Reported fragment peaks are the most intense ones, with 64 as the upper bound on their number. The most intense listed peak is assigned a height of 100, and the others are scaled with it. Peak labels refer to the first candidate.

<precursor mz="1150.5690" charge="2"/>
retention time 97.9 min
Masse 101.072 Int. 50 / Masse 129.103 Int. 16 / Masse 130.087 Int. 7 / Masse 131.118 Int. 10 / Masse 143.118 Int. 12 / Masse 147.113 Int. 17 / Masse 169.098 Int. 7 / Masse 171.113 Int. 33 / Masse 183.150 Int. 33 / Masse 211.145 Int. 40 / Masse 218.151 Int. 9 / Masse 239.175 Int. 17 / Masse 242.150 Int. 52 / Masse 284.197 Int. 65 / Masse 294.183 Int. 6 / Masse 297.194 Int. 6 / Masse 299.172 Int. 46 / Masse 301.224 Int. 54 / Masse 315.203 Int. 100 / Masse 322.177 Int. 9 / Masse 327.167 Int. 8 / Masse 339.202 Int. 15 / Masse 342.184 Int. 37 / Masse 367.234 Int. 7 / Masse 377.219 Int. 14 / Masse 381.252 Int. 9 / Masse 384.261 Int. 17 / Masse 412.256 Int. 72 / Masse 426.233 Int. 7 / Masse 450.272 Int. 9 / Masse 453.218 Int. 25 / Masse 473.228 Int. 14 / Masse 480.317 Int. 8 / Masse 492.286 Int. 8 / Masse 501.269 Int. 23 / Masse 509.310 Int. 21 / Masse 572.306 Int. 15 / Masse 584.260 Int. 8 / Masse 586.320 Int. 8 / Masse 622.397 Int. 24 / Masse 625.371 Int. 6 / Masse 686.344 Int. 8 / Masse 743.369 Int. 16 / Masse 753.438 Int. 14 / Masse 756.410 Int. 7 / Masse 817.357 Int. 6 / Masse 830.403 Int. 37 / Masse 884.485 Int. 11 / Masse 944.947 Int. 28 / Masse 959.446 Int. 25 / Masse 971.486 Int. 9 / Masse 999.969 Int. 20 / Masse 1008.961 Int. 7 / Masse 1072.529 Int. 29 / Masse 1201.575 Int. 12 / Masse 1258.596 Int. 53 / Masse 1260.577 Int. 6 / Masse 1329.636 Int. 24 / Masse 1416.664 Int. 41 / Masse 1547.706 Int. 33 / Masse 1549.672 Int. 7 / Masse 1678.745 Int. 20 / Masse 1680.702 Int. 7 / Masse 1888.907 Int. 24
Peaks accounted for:
147.11	y1 +K
218.15	y2 +A
315.20	y3 +P
501.27	y5 +GE
572.31	y6 +A
686.34	y7 +N
743.37	y8 +G
830.40	y9 +S
959.45	y10 +E
1072.53	y11 +L
1201.58	y12 +E
1258.60	y13 +G
1329.64	y14 +A
1416.66	y15 +S
1547.71	y16 +M
1678.75	y17 +M
1888.91	y19 +PI
944.95	y19²⁺
171.11	b2 +LG
284.20	b3 +I
412.26	b4 +Q
509.31	b5 +P
622.40	b6 +I
753.44	b7 +M
884.49	b8 +M
129.10	y1-H2O
130.09	y1-NH3
297.19	y3-H2O
426.23	y4-H2O
999.97	y20-H2O²⁺
492.29	b5-NH3
143.12	a2
384.26	a4
169.10	internal-PA
183.15	internal-PI-CO
211.15	internal-PI
242.15	internal-IQ
299.17	internal-GIQ
339.20	internal-IQP
342.18	internal-PIM
473.23	internal-PIMM
101.07	Imm-Q
Candidate: LGIQPIMMSAGELESGNAGEPAK
Reliability: secure
Modified residues: none | Monoisotopic mass: 2299.1188 Da | Intensity explained: 82% | Cleavages seen: 20 of 22 | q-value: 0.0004 | Observed mass: 2299.123 Da

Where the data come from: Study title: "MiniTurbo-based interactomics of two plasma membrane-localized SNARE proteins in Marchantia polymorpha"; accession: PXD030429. Taxonomy: Marchantia polymorpha. Streptavidin or Myc-Trap pulldown, on-bead trypsin digestion, stage-tip desalting; nanoLC C18 (EASY-nLC) coupled to Q Exactive (Plus), DDA Top10/Top15 HCD. Protein cleavage by trypsin. Spectra were acquired by HCD fragmentation; the instrument was Q Exactive.